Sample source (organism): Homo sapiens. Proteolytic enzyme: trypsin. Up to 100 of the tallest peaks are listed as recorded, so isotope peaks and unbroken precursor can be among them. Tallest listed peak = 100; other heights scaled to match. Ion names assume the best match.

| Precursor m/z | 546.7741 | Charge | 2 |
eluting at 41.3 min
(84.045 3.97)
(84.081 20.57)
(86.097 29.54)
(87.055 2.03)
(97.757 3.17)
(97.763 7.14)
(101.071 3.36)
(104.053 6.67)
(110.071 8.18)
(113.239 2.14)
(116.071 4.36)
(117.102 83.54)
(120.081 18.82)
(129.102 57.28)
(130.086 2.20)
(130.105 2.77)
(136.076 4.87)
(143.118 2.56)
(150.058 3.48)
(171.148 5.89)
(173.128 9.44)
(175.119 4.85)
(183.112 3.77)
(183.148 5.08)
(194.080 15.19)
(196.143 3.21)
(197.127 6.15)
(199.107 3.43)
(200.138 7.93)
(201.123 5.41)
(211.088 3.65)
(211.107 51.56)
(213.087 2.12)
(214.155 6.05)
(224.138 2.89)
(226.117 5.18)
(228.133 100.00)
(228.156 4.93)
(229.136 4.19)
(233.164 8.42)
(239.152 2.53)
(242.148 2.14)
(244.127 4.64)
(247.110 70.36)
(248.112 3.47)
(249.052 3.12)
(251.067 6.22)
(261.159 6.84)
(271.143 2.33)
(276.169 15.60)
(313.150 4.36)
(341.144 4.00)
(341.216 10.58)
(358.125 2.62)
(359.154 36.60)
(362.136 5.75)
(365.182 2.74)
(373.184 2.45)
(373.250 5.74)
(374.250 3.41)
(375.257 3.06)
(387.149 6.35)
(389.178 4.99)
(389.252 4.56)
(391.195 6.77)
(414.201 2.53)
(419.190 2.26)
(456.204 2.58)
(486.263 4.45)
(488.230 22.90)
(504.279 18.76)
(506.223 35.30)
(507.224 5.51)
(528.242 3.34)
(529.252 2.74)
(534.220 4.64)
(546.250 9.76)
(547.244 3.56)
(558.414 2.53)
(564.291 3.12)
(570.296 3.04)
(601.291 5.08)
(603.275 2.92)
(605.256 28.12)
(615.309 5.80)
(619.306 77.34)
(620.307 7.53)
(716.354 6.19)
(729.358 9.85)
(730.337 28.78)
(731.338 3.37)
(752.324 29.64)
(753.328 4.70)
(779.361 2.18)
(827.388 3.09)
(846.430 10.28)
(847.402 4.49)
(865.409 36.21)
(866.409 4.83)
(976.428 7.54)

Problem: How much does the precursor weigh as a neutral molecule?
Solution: The m/z less the proton mass (1.00728), all multiplied by 2, is 1091.534 Da.

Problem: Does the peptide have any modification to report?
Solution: Nope.

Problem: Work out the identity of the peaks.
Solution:
228.13: b2
247.11: y2
211.11: b2-NH3
359.15: int. KDD
865.41: y7
506.22: int. FKDD
752.32: y6
86.10: L/I immonium
605.26: y5
488.23: y8-H2O^2
84.08: K-NH3 immonium
120.08: F immonium
504.28: int. LFKD
276.17: int. FK
341.22: b3
846.43: b7
233.16: int. LF-CO
200.14: a2
261.16: int. LF
391.20: int. FKD
104.05: M immonium
214.16: int. QL-CO
362.14: y3
507.22: int. FKDD iso1
866.41: y7 iso1
753.33: y6 iso1
244.13: int. KD
389.25: int. LFK
847.40: y7-H2O
229.14: b2 iso1
84.05: Q-NH3 immonium
150.06: y1
248.11: y2 iso1
101.07: Q immonium
456.20: int. KDDP
242.15: int. QL
213.09: int. DP

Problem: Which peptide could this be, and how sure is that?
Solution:
1. VQLFKDDPM (99%)

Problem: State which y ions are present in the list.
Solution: y1, y2, y3, y5, y6 and y7.

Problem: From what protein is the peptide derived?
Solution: Deoxynucleoside triphosphate triphosphohydrolase SAMHD1 (SAMHD1, Q9Y3Z3), residues 618 to 626.